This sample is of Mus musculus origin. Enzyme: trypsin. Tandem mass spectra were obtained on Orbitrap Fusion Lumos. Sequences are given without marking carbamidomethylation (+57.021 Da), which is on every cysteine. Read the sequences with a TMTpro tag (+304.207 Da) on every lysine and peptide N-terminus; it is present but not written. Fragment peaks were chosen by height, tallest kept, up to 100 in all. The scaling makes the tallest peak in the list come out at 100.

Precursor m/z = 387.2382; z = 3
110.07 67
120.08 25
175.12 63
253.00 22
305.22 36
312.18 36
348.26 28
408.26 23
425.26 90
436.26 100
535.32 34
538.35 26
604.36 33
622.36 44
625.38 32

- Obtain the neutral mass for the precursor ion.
  The expression (m/z − 1.00728) × 3 evaluates to 1158.693 Da.

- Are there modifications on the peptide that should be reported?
  Negative.

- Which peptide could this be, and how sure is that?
  MVSIIHR
Match confidence: 0.99

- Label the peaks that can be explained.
  y1 at 175.12; y2 at 312.18; y3 at 425.26; y4 at 538.35; y5 at 625.38; b1 at 436.26; b2 at 535.32; b3 at 622.36; b3-H2O at 604.36; a1 at 408.26; immonium H at 110.07; cleaved tag at 305.22